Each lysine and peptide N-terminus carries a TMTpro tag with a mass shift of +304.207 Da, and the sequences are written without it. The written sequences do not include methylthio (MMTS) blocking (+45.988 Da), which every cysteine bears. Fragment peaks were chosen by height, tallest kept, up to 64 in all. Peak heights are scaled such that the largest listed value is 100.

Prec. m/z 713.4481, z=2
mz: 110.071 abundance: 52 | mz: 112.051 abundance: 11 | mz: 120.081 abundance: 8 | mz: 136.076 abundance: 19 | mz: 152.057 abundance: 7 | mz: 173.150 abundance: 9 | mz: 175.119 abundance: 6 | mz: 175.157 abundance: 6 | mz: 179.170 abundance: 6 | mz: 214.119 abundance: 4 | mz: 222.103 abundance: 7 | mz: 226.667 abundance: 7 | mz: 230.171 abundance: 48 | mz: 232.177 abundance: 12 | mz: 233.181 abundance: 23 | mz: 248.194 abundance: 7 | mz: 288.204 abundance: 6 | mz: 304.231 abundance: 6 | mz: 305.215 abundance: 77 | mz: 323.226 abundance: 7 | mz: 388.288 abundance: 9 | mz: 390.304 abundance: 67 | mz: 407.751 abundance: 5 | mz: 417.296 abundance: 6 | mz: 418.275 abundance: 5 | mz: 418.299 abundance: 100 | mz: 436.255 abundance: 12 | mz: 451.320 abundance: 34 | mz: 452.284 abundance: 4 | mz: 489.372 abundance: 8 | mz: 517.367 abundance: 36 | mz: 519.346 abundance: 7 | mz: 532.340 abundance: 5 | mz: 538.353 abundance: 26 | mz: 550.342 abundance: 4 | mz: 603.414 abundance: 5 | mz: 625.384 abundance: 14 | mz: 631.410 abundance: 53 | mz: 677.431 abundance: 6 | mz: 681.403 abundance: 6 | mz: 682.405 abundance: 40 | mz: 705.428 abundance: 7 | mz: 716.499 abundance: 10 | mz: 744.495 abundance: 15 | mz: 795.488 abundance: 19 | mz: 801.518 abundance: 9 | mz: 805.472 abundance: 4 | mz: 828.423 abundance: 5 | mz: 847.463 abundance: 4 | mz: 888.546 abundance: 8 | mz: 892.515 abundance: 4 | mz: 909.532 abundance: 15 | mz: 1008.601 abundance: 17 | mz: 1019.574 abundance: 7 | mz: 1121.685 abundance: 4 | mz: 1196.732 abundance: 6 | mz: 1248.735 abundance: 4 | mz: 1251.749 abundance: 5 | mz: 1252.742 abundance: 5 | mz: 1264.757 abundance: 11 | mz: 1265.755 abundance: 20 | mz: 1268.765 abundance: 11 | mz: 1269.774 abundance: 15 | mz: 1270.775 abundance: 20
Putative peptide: IVNLGSSK, 0.99
Chemical formula: C51[13C]14H114N12[15N]4O18
Calculated monoisotopic mass: 1424.8848 Da
Precursor error: -2.2 ppm
Matched intensity: 55%
From protein: PHD finger-like domain-containing protein 5A (PHF5A, Q7RTV0)
Position in protein: 88-95
Observed mass: 1424.882 Da
Order not fixed by the main ion series: none
Identified fragments: 451.320 (y1), 538.353 (y2), 625.384 (y3), 682.405 (y4), 795.488 (y5), 909.532 (y6), 1008.601 (y7), 418.299 (b1), 517.367 (b2), 631.410 (b3), 744.495 (b4), 801.518 (b5), 888.546 (b6), 390.304 (a1), 489.372 (a2), 603.414 (a3), 716.499 (a4), 214.119 (int(VN)), 305.215 (cleaved tag)

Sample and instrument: Material from Homo sapiens was analysed. Sample details: strain: LNCaP; material: nuclear lysate. Digestion was done with trypsin. Instrument = Orbitrap Exploris 480; fragmentation = HCD.